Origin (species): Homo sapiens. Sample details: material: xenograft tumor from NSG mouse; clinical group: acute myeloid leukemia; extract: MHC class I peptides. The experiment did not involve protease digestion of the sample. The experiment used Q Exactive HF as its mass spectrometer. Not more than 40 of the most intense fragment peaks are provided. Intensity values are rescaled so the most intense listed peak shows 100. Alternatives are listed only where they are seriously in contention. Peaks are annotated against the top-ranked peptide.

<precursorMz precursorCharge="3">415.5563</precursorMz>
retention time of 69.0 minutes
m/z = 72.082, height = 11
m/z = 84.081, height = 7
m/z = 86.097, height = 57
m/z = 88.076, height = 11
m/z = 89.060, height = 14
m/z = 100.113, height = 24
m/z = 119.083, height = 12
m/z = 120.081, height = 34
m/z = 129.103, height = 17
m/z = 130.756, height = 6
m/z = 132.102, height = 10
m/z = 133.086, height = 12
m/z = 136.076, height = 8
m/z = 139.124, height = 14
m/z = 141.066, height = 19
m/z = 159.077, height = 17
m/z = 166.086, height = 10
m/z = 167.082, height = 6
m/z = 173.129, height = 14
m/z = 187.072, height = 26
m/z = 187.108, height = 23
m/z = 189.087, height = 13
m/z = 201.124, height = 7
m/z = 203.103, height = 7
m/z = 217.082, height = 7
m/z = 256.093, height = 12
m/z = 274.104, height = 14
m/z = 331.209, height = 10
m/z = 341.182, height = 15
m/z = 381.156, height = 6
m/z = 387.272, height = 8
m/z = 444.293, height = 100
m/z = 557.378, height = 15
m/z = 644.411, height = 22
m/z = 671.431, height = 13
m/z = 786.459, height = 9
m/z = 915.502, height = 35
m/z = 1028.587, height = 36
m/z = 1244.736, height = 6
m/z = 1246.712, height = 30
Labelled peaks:
m/z 86.097: L/I immonium
m/z 132.102: y1
m/z 189.087: a2
m/z 217.082: b2
m/z 671.431: y5
m/z 786.459: y6
m/z 915.502: y7
m/z 1028.587: y8
Candidates, best first:
1) SELEDNIRRL | secure
Calculated mass: 1243.6521 Da | Precursor mass error: -4.0 ppm | Explained intensity: 25% | Cleavages seen: 5 of 9 | Organism: Homo sapiens | Residues whose order the peaks leave open: S1-E2, N6-R9